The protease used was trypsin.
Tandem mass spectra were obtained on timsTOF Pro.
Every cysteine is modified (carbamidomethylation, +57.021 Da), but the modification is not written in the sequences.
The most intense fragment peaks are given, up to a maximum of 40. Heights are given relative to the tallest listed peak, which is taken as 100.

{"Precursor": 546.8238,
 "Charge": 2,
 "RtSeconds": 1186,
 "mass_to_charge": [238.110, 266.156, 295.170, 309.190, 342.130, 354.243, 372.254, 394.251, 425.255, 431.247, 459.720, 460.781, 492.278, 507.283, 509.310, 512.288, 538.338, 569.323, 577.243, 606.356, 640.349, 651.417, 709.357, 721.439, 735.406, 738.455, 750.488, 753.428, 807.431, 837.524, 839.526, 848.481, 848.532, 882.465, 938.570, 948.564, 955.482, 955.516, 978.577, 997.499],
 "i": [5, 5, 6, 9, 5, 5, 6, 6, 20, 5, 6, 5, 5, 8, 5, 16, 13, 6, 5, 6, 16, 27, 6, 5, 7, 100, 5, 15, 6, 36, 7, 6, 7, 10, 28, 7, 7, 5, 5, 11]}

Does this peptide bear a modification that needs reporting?
No.

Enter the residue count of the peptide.
Number of residues: 10.

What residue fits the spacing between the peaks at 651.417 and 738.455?
The residue matching the gap of 87.038 is serine (S), residue mass 87.032.

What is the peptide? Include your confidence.
GPTVSLLLHR (0.99)

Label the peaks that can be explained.
425.255	y3
460.781	y8-18^2+
509.310	y9-18^2+
538.338	y4
651.417	y5
721.439	y6-17
738.455	y6
837.524	y7
938.570	y8